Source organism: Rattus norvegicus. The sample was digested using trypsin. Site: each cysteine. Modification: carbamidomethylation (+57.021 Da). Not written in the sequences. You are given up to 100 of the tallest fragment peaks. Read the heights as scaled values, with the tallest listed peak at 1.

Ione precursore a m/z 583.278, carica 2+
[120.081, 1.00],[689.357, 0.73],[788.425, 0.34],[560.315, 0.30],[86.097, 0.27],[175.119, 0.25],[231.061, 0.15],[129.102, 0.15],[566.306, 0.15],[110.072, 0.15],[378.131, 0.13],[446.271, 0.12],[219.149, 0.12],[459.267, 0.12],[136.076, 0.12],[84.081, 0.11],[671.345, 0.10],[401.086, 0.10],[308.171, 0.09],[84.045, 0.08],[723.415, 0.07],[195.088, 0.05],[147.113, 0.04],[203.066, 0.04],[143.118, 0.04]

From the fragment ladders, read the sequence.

With a charge of 2+, the precursor at m/z 583.278 amounts to 1164.541 Da as a neutral molecule.

For the y series, read from the C-terminus and start from water plus a proton (19.018):
y1 175.119: +156.101 = R
y? 459.267: +284.148 = a gap that fits Q + R (order open)
y? 560.315: +101.048 = T
y? 689.357: +129.042 = E
y? 788.425: +99.068 = V
Last y ion to MH+: 377.12 = a stretch of undetermined residues

b series (read from the N-terminus; start 1.007, a proton):
b2 231.061: +230.054 = possibly D + D
b3 378.131: +147.070 = F

Putting the steps together: <gap 230.054>FVET<gap 284.148>R. This is not a full sequence.

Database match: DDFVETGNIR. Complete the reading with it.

230.054: DD, 230.054 by calculation
284.148: GNI, 284.148 by calculation
Peptide mass: 1164.541 Da (calculated).

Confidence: secure, 99%
Peak identities:
- 84.045: imm(E-18)
- 86.097: imm(L/I)
- 120.081: imm(F)
- 175.119: y1
- 203.066: a2
- 231.061: b2
- 378.131: b3
- 459.267: y4
- 560.315: y5
- 671.345: y6-18
- 689.357: y6
- 788.425: y7